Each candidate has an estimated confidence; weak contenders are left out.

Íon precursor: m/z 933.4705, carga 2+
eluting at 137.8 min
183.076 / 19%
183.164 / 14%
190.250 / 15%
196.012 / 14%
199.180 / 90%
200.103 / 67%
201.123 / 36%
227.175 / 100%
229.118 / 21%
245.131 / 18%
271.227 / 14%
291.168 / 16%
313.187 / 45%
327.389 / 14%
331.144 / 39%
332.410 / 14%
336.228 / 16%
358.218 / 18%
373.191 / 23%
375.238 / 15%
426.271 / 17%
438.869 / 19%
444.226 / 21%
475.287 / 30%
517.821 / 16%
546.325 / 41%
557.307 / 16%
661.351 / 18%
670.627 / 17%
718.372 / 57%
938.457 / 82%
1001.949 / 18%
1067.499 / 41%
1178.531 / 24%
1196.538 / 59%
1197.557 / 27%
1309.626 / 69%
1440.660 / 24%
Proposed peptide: LLAQMIEEGYGDANTIK, probability 99%
Modifications: none; Calculated monoisotopic mass: 1864.9241 Da; Precursor error: +1.3 ppm; Explained intensity: 73%; Backbone bonds with an ion: 10 of 16; Taxon: Chlorobaculum tepidum; Observed mass: 1864.926 Da; Order not fixed by the main ion series: A3-Q4, G9-Y10, N14-K17
Ion assignments:
y(4): 475.287
y(5): 546.325
y(6): 661.351
y(7): 718.372
y(9): 938.457
y(10): 1067.499
y(11): 1196.538
y(12): 1309.626
y(13): 1440.660
b(2): 227.175
b(4): 426.271
b(5): 557.307
y(11)-H2O: 1178.531
a(2): 199.180
AQ internal: 200.103
MI internal: 245.131
LAQ internal: 313.187
AQM internal: 331.144
QMI internal: 373.191
LAQM internal: 444.226

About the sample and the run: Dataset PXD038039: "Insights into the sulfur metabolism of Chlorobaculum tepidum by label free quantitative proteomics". Taxonomy: Chlorobaculum tepidum TLS. Sample details: material: whole cell lysate; time: 20 hours post incubation. Protein digestion was performed with trypsin. Ions fragmented via HCD.